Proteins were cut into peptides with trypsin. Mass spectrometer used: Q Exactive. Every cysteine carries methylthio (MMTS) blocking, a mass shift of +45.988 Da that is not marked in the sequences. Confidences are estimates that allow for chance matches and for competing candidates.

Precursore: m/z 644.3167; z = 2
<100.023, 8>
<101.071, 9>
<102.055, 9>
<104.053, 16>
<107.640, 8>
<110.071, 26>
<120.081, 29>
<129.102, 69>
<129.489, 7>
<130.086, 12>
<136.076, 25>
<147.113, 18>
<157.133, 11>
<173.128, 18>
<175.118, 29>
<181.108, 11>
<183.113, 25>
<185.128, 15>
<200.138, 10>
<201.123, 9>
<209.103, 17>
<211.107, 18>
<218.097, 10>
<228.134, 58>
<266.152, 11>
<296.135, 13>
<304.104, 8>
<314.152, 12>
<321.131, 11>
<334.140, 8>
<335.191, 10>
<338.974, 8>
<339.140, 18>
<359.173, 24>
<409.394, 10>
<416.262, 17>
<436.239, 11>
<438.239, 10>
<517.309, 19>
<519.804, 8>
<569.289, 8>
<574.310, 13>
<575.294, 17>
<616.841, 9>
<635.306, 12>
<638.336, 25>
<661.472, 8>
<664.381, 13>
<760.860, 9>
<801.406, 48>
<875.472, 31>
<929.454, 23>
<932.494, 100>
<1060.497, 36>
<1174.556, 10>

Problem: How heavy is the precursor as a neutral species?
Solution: The m/z less the proton mass (1.00728), all multiplied by 2, is 1286.619 Da.

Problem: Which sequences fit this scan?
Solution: INMQYTTTSTK (confident, 99%)

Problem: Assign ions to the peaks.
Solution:
y1-H2O 129.102
b2 228.134
y7 801.406
y9 1060.497
y6 638.336
imm(Y) 136.076
b3 359.173
y8 929.454
y1 147.113
b2-NH3 211.107
imm(M) 104.053
y1-NH3 130.086
precursor-H2O²⁺ 635.306
y4 436.239
y3 335.191
a2 200.138
imm(Q) 101.071